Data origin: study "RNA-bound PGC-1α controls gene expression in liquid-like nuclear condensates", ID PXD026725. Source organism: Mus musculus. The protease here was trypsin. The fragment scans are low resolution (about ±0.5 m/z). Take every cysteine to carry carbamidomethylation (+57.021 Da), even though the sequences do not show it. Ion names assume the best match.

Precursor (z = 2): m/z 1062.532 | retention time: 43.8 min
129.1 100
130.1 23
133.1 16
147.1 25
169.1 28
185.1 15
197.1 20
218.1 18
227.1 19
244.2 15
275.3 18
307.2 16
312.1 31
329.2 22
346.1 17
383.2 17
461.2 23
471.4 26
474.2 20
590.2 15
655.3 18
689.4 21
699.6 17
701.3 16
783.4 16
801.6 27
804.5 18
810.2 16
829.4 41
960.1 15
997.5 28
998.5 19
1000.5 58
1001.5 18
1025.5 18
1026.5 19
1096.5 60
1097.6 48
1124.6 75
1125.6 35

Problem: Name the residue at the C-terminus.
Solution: Lysine, symbol K.

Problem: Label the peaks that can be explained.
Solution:
  147.1 y1
  218.1 y2
  346.1 y3
  461.2 y4
  590.2 y5
  689.4 y6
  1000.5 y9
  701.3 b7
  829.4 b8
  1025.5 b10
  1124.6 b11
  129.1 y1-H2O
  329.2 y3-NH3
  197.1 b2-NH3
  997.5 a10
  1001.5 y9 iso1
  1125.6 b11 iso1

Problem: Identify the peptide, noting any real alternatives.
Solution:
1. GREPSSSQPVVPVDVEDQAK (0.99)

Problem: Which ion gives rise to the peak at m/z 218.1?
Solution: At m/z 218.1 the ion is y2, which denotes the last 2 residues (AK), charge 1+.

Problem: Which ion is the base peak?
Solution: m/z 129.1 is due to y1-H2O, that is, the last residue (K), charge 1+ after loss of water.

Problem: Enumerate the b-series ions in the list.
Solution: b7, b8, b10 and b11.